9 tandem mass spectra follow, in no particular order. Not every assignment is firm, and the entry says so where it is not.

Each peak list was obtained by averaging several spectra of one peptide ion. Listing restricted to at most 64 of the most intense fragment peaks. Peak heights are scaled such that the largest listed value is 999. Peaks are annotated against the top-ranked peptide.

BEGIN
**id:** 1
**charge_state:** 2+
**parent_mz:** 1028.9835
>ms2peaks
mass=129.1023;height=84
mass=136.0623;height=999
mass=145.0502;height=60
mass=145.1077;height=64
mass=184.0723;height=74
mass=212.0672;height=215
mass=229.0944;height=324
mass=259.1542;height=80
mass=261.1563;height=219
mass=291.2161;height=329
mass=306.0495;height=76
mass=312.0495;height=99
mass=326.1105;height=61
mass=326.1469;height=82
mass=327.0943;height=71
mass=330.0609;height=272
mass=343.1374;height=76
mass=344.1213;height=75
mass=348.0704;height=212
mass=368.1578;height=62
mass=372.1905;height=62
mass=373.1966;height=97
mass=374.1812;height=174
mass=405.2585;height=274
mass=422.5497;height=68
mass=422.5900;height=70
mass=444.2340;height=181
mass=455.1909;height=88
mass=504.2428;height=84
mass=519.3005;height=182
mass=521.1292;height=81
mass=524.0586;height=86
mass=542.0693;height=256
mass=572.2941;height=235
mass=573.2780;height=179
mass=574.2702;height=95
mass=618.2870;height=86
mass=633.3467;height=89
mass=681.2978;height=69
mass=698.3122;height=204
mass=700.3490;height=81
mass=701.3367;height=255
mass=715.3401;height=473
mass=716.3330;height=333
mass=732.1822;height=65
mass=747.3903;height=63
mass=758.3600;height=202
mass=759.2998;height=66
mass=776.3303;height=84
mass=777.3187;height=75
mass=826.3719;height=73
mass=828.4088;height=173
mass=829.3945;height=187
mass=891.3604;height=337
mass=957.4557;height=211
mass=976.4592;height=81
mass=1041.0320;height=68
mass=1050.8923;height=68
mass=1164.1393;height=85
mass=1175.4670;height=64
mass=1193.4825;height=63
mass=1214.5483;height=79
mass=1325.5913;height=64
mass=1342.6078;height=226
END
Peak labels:
ion	m/z
y1 +K[iTRAQ4plex]	291.2161
y5	747.3903
b1 +[iTRAQ4plex]-N	259.1542
b2 +N	373.1966
b6	829.3945
y10-H2O	1325.5913
tag ion	145.1077
Candidate sequences:
- [iTRAQ4plex]-NNNLNDTHNEDPPM[Oxidation]K[iTRAQ4plex] [0.85]
- none of these [0.15]

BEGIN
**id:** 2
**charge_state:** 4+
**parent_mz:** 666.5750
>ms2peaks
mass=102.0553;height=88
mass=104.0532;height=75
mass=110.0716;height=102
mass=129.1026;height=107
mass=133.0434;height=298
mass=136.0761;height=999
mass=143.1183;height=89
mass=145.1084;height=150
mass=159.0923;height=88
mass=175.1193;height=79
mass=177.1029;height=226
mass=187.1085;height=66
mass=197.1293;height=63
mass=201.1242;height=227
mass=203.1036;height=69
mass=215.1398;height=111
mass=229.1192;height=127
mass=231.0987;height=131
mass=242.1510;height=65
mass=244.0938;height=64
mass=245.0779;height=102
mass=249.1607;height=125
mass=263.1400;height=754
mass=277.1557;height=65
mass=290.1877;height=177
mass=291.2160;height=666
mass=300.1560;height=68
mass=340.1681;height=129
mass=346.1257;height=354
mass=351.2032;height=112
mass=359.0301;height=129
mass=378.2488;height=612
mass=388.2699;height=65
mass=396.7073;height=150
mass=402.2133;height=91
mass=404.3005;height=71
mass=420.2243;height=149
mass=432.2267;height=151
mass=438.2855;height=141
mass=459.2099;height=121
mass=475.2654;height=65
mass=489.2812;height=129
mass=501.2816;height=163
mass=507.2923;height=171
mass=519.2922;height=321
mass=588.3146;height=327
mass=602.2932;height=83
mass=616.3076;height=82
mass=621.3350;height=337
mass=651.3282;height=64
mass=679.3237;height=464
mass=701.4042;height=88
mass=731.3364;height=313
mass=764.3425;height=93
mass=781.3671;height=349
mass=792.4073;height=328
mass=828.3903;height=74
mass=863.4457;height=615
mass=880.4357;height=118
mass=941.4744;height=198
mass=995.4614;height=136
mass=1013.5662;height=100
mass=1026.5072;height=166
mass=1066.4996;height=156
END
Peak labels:
ion	m/z
y1 +K[iTRAQ4plex]	291.2160
y2 +S	378.2488
y3 +E	507.2923
y4 +N	621.3350
y5 +C[Carbamidomethyl]	781.3671
y6 +V	880.4357
y7 +D	995.4614
y8 +A	1066.4996
b3 +[iTRAQ4plex]-SST	420.2243
b4 +V	519.2922
b5 +C[Carbamidomethyl]	679.3237
b6 +L	792.4073
b7 +A	863.4457
b8 +Y	1026.5072
y3-H2O	489.2812
y5-NH3	764.3425
b3-H2O	402.2133
b4-H2O	501.2816
a5	651.3282
LT-H2O internal	197.1293
TV internal	201.1242
TE-CO internal	203.1036
LT internal	215.1398
DI internal	229.1192
TE internal	231.0987
NE internal	244.0938
ED internal	245.0779
YL-CO internal	249.1607
YL internal	277.1557
DIA internal	300.1560
TED internal	346.1257
LTED internal	459.2099
Imm-E	102.0553
Imm-C(cam)	133.0434
Imm-Y	136.0761
tag ion	145.1084
Candidate sequences:
- [iTRAQ4plex]-SSTVC[Carbamidomethyl]LAYLTEDIADVC[Carbamidomethyl]NESK[iTRAQ4plex] [0.99]

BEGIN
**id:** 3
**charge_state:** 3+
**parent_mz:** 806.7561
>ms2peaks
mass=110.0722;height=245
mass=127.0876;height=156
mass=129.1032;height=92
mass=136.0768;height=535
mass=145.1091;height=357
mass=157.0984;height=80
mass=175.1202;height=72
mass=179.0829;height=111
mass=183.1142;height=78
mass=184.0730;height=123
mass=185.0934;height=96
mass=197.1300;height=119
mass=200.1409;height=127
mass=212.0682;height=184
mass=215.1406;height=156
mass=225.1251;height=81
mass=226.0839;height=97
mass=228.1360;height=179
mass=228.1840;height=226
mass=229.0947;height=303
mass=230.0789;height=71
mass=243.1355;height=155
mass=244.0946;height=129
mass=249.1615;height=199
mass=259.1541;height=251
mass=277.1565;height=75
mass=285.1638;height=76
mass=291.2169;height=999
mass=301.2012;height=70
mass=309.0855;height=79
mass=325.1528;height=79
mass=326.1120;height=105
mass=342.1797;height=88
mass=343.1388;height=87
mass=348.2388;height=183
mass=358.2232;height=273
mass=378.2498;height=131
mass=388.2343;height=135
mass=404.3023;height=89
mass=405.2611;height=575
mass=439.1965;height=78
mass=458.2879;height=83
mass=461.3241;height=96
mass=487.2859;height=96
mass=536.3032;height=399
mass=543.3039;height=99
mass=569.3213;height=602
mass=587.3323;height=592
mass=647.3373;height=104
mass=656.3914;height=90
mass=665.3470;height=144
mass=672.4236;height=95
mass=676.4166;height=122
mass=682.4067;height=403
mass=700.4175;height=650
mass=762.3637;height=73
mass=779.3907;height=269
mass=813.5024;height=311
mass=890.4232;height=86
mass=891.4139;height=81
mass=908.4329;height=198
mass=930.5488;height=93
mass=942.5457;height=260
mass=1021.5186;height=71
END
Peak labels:
ion	m/z
y1 +K[iTRAQ4plex]	291.2169
y2 +N	405.2611
y3 +M	536.3032
y4 +E	665.3470
y5 +N	779.3907
y6 +E	908.4329
y7 +L	1021.5186
b1 +[iTRAQ4plex]-N	259.1541
b2 +V	358.2232
b4 +QT	587.3323
b5 +L	700.4175
b6 +I	813.5024
b7 +E	942.5457
y2-NH3	388.2343
y4-H2O	647.3373
y5-NH3	762.3637
y6-H2O	890.4232
y6-NH3	891.4139
b4-H2O	569.3213
b5-H2O	682.4067
a3	458.2879
a5	672.4236
TL-H2O internal	197.1300
VQ-CO internal	200.1409
TL internal	215.1406
IE-H2O internal	225.1251
EN-H2O internal	226.0839
VQ internal	228.1360
NN internal	229.0947
IE internal	243.1355
EN internal	244.0946
LNN internal	342.1797
NNN internal	343.1388
tag ion	145.1091
Candidate sequences:
- [iTRAQ4plex]-NVQTLIELNNNLENEMNK[iTRAQ4plex] [0.99]

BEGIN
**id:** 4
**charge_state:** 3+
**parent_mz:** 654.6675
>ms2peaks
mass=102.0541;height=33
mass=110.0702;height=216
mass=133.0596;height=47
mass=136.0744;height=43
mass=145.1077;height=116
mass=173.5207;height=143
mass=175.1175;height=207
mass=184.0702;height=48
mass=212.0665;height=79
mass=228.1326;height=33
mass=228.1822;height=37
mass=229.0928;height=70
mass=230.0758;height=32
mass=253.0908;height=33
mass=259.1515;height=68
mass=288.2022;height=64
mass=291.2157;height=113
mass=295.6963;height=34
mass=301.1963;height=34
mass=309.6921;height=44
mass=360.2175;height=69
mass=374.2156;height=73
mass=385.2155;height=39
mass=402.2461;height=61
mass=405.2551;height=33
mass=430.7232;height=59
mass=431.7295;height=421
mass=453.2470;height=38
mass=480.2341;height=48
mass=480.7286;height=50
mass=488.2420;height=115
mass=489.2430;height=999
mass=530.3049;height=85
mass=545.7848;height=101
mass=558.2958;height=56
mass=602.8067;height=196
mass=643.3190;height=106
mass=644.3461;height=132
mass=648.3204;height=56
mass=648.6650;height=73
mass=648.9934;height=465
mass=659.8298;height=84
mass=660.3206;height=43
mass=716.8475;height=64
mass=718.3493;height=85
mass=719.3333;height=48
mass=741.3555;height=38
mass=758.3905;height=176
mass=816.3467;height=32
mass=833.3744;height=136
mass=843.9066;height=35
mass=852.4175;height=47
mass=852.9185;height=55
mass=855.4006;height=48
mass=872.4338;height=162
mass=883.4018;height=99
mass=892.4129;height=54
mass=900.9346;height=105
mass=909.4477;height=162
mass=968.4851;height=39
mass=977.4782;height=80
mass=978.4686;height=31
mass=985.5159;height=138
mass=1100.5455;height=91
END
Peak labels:
ion	m/z
y1 +R	175.1175
y2 +L	288.2022
y3 +N	402.2461
y4 +Q	530.3049
y5 +N	644.3461
y6 +N	758.3905
y7 +N	872.4338
y8 +L	985.5159
y9 +D	1100.5455
y13²⁺	852.4175
b1 +[iTRAQ4plex]-N	259.1515
b3²⁺ +SK[iTRAQ4plex]	309.6921
b4²⁺ +E	374.2156
b5²⁺ +D	431.7295
b6 +D	977.4782
b6²⁺	489.2430
b7²⁺ +L	545.7848
b8²⁺ +N	602.8067
b9²⁺ +N	659.8298
b10²⁺ +N	716.8475
y3-NH3	385.2155
y7-NH3	855.4006
y8-NH3	968.4851
y13-NH3²⁺	843.9066
b6-H2O²⁺	480.2341
b6-NH3²⁺	480.7286
parent-H2O³⁺	648.6650
parent-NH3³⁺	648.9934
LN internal	228.1326
NN internal	229.0928
Imm-E	102.0541
tag ion	145.1077
b9²⁺ isotope	660.3206
y13²⁺ isotope	852.9185
b6 isotope	978.4686
Candidate sequences:
- [iTRAQ4plex]-NSK[iTRAQ4plex]EDDLNNNQNLR [0.99]

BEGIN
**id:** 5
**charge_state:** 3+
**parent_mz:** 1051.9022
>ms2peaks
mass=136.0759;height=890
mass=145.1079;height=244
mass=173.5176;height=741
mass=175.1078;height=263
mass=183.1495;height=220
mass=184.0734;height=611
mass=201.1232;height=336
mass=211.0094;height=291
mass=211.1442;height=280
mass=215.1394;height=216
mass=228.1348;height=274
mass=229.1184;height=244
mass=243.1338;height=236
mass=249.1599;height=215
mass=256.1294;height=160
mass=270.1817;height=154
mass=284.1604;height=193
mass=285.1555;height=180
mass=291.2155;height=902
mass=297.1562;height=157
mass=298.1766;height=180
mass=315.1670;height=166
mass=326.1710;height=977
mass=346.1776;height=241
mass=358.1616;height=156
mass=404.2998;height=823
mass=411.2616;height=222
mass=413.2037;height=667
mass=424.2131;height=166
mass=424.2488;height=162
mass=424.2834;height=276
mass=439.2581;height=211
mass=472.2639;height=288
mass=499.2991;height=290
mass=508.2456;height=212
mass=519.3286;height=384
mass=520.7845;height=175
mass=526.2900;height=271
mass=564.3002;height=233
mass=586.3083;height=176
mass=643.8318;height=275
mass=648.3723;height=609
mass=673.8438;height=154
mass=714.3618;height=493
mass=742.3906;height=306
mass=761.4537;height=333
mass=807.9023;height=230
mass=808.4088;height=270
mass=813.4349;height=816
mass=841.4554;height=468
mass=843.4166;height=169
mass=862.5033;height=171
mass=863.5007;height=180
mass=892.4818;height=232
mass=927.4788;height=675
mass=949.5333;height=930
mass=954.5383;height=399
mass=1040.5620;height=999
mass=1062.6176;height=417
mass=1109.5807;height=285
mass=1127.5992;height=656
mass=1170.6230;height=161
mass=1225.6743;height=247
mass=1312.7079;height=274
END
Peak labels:
ion	m/z
y1 +K[iTRAQ4plex]	291.2155
y2 +L	404.2998
y3 +D	519.3286
y4 +E	648.3723
y5 +L	761.4537
y6 +T	862.5033
y7 +S	949.5333
y8 +I	1062.6176
y9 +Y	1225.6743
y10 +S	1312.7079
b3 +[iTRAQ4plex]-NNV	472.2639
b4 +N	586.3083
b5 +Q	714.3618
b6 +V	813.4349
b7 +N	927.4788
b8 +I	1040.5620
b9 +S	1127.5992
b9-H2O	1109.5807
PI-CO internal	183.1495
IS internal	201.1232
PI internal	211.1442
TL internal	215.1394
QV internal	228.1348
ID internal	229.1184
LE internal	243.1338
NIS-H2O internal	297.1562
ISP internal	298.1766
NIS internal	315.1670
PID internal	326.1710
LED internal	358.1616
ISPI internal	411.2616
SPID internal	413.2037
PIDI internal	439.2581
Imm-Y	136.0759
tag ion	145.1079
y6 isotope	863.5007
Candidate sequences:
- [iTRAQ4plex]-NNVNQVNISPIDIYISYISTLEDLK[iTRAQ4plex] [0.99]

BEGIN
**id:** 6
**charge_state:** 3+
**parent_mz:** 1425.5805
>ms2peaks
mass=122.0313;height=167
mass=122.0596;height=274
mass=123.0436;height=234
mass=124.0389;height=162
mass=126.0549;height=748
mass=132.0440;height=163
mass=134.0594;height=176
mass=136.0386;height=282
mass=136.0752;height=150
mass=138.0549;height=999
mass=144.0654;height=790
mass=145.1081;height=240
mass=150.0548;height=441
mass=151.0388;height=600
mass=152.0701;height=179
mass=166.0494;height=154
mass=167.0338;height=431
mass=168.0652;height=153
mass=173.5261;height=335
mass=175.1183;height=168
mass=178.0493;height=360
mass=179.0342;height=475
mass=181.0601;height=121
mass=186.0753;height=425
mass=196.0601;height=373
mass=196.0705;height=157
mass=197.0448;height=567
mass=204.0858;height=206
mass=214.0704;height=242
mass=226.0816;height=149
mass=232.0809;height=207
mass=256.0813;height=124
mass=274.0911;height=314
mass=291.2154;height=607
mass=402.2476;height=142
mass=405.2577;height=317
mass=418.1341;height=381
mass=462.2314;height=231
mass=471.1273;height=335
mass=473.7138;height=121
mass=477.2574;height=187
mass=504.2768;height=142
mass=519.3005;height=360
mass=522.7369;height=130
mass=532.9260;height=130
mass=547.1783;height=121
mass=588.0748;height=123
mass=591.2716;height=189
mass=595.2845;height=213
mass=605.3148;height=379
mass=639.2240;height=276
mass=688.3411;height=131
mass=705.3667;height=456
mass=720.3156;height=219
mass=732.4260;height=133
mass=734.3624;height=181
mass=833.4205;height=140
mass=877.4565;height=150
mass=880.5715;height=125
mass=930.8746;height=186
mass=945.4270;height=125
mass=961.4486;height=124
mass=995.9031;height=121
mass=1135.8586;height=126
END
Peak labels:
ion	m/z
y1 +K[iTRAQ4plex]	291.2154
y2 +N	405.2577
y3 +N	519.3005
y5 +GE	705.3667
y6 +Q	833.4205
y11²⁺	688.3411
b3 +[iTRAQ4plex]-NFA	477.2574
b4 +Q	605.3148
b5 +E	734.3624
b7-H2O	945.4270
tag ion	145.1081
Candidate sequences:
- [iTRAQ4plex]-NFAQENDET[Phospho]HGEDNDELTDEEQDELGNEQGENNK[iTRAQ4plex] [0.55]
- [iTRAQ4plex]-NFAQENDETHGEDNDELT[Phospho]DEEQDELGNEQGENNK[iTRAQ4plex] [0.35]
Localization is not certain.

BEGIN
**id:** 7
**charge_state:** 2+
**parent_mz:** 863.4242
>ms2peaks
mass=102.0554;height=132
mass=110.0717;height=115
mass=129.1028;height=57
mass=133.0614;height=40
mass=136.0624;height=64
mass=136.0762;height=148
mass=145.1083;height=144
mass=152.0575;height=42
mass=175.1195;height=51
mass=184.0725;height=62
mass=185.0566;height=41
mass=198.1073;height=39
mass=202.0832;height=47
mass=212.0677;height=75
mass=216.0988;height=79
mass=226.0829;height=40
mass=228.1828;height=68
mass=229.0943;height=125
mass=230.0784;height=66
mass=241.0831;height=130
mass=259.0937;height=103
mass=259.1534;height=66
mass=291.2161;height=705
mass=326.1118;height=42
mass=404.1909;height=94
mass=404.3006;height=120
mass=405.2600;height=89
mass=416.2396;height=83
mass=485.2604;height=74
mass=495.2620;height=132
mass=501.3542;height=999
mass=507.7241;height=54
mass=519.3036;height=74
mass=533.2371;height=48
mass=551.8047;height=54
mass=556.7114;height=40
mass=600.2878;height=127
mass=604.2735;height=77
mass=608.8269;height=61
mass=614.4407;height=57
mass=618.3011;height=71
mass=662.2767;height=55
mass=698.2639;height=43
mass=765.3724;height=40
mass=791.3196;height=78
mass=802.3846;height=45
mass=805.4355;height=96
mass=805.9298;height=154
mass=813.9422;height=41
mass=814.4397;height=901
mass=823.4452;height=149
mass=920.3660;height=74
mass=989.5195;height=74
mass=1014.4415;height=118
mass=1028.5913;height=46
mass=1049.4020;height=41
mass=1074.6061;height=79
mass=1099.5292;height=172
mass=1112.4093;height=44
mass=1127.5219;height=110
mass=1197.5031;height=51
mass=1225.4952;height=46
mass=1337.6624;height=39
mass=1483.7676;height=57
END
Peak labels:
ion	m/z
y1 +K[iTRAQ4plex]	291.2161
y2 +L	404.3006
y3 +P	501.3542
y4 +I	614.4407
y8	1028.5913
b2 +[iTRAQ4plex]-RD	416.2396
b4 +S[Phospho]D	698.2639
b8	1112.4093
b8²⁺	556.7114
b9 +I	1225.4952
b3-H3PO4	485.2604
b4-H3PO4	600.2878
b8-H3PO4	1014.4415
b8-H3PO4²⁺	507.7241
b9-H3PO4	1127.5219
b11-H3PO4	1337.6624
a9	1197.5031
parent-H3PO4²⁺	814.4397
NN internal	229.0943
Imm-E	102.0554
tag ion	145.1083
Candidate sequences:
- [iTRAQ4plex]-RDS[Phospho]DEGNNIPLK[iTRAQ4plex] [0.99]

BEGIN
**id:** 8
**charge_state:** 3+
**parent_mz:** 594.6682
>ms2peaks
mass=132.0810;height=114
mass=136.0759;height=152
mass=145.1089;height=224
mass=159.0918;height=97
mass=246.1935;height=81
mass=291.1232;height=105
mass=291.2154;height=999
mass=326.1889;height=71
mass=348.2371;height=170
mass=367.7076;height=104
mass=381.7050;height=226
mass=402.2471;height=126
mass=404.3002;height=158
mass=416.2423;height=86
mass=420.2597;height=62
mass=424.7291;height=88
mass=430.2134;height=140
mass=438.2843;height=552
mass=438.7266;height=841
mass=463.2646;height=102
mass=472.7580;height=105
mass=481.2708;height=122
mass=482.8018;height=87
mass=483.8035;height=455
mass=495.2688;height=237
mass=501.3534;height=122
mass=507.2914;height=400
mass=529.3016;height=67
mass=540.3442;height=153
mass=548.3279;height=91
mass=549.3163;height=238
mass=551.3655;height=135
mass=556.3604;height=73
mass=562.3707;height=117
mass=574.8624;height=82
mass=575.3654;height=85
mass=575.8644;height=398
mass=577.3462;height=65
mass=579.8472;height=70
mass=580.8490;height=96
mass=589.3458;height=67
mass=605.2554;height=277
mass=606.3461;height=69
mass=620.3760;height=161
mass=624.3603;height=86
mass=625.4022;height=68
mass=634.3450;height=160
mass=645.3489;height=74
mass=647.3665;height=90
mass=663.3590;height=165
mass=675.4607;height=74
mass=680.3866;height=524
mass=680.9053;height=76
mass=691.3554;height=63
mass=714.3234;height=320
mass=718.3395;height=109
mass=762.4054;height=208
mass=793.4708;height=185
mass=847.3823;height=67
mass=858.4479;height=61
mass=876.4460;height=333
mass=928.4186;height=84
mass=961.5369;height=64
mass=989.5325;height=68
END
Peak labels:
ion	m/z
y1 +K[iTRAQ4plex]	291.2154
y2 +F	438.2843
y4 +NQ	680.3866
y5 +L	793.4708
b2 +[iTRAQ4plex]-RD	416.2423
b4 +FA	634.3450
b5 +Q	762.4054
b5²⁺	381.7050
b6 +N	876.4460
b6²⁺	438.7266
b7 +L	989.5325
b7²⁺	495.2688
y3-H2O	548.3279
y3-NH3	549.3163
y4-NH3	663.3590
b6-NH3²⁺	430.2134
a4	606.3461
a7	961.5369
tag ion	145.1089
Candidate sequences:
- [iTRAQ4plex]-RDFAQNLLNQFK[iTRAQ4plex] [0.99]

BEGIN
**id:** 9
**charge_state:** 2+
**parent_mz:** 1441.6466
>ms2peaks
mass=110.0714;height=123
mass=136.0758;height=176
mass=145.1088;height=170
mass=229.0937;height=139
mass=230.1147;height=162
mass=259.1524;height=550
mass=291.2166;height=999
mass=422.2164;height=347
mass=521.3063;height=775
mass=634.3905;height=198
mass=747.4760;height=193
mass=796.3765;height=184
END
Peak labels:
ion	m/z
y1 +K[iTRAQ4plex]	291.2166
y3 +TE	521.3063
y4 +I	634.3905
y5 +I	747.4760
b1 +[iTRAQ4plex]-N	259.1524
b2 +Y	422.2164
b5 +PYN	796.3765
Imm-Y	136.0758
tag ion	145.1088
Candidate sequences:
- [iTRAQ4plex]-NYPYNDDS[Phospho]DVQLNEEDIITEK[iTRAQ4plex] [0.85]
- none of these [0.15]

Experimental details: Taxon: Plasmodium falciparum. Fragmentation was carried out by HCD.